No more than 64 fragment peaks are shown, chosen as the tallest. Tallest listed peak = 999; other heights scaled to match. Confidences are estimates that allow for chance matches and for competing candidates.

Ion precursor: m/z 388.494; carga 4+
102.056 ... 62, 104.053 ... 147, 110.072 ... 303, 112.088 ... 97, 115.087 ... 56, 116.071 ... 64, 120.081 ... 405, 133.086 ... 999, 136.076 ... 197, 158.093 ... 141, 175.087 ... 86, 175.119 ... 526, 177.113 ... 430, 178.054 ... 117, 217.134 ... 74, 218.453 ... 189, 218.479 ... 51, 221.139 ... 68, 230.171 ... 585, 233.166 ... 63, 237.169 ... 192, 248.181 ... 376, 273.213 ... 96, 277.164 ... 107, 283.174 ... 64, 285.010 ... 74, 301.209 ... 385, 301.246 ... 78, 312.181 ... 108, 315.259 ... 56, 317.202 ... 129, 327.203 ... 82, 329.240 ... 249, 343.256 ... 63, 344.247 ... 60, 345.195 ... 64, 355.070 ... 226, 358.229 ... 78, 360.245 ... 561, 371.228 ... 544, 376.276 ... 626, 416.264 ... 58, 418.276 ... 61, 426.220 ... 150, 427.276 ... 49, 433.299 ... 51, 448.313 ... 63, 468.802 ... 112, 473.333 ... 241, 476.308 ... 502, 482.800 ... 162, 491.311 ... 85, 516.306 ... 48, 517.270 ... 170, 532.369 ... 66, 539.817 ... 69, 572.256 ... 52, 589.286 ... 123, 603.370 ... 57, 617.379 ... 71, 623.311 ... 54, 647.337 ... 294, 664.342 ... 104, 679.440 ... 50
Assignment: (tmt)-K(tmt)FTENPK(tmt), probability 95%
Molecular formula: C63[13C]12H122N13[15N]3O18
Theoretical neutral mass: 1549.9437 Da
Cleavages seen: 4 of 6
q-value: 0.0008
Taxon: Rattus norvegicus
Neutral mass: 1549.947 Da
Annotated peaks:
mz,ion
102.06,imm(E)
120.08,imm(F)
230.17,whole tag
237.17,y_2++
376.28,y_1
418.28,b_3++
473.33,y_2
482.80,b_4++
539.82,b_5++

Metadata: Sample source (organism): Rattus norvegicus. Recorded for this sample: material: adenohypophysis; multiplexed conditions: negative control and GnRH (gonadorelin) treated. Proteins were proteolysed with trypsin. The instrument in this experiment was Q Exactive HF; ions were fragmented by HCD.